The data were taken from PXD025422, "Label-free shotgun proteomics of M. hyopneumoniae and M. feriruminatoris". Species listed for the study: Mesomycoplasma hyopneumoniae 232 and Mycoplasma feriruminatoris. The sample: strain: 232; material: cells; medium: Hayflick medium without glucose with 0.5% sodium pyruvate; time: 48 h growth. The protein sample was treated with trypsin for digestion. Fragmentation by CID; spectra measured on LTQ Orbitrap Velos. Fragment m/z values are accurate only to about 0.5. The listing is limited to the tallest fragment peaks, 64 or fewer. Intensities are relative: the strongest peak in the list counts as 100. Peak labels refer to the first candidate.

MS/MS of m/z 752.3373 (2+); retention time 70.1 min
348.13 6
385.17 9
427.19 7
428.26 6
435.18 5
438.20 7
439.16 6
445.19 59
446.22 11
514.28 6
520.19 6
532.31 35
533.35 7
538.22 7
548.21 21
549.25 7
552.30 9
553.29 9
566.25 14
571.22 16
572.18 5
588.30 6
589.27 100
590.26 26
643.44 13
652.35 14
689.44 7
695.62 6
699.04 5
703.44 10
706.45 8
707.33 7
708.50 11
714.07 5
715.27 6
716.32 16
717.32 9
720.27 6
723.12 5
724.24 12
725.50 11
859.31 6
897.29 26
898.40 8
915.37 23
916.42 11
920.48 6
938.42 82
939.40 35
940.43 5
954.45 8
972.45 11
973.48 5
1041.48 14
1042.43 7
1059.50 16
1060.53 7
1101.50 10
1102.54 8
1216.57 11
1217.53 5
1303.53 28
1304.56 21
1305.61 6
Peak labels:
y(3) 348.13
y(4) 445.19
y(5) 532.31
y(6) 589.27
y(8) 938.42
y(9) 1101.50
y(10) 1216.57
y(11) 1303.53
y(11)++ 652.35
b(5) 566.25
b(7) 915.37
b(8) 972.45
b(9) 1059.50
y(4)-H2O 427.19
y(5)-H2O 514.28
y(6)-H2O 571.22
y(8)-H2O 920.48
y(11)-H2O++ 643.44
b(4)-H2O 385.17
b(5)-H2O 548.21
b(7)-H2O 897.29
b(8)-H2O 954.45
b(9)-H2O 1041.48
a(5) 538.22
y(4) M+1 446.22
y(5) M+1 533.35
y(6) M+1 590.26
b(7) M+1 916.42
y(8) M+1 939.40
b(8) M+1 973.48
b(9) M+1 1060.53
y(9) M+1 1102.54
y(10) M+1 1217.53
y(11) M+1 1304.56
Putative peptide: SLSDYWYGSPNSK (99%)
Mods: none; Formula: C68H94N16O23; Theoretical neutral mass: 1502.6678 Da; Precursor error: -5.1 ppm; Share of listed intensity explained: 76%; Cleavages seen: 8 of 12; Peptide ends: one end was not made by the enzyme; Order not fixed by the main ion series: S1-L2, W6-Y7, N11-K13